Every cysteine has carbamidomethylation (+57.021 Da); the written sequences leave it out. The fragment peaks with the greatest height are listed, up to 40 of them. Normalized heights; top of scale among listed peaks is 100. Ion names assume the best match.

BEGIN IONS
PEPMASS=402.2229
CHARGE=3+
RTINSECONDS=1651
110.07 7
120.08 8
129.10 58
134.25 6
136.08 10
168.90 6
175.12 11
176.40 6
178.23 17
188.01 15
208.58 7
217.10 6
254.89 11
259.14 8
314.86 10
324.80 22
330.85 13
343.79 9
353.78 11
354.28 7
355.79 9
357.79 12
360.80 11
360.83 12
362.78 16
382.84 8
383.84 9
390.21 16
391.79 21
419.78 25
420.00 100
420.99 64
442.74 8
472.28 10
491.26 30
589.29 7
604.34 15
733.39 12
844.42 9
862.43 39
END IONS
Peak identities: 175.12 y1 | 259.14 y2-NH3 | 390.21 y3 | 472.28 b4 | 491.26 y4 | 604.34 y5 | 733.39 y6 | 844.42 y7-H2O | 862.43 y7
ID: ITKEEITNTR, probability 99%
Chemical formula: C50H89N15O19
Precursor mass error: +0.8 ppm
Matched intensity: 22%
Backbone bonds with an ion: 6 of 9
Neutral mass: 1203.647 Da

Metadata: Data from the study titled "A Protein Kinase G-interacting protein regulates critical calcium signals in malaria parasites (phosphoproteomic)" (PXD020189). The sample material stems from Plasmodium berghei ANKA. Sample conditions: strain: ANKA. Proteolytic enzyme: trypsin. Measurements were performed with Orbitrap Fusion Lumos as the instrument.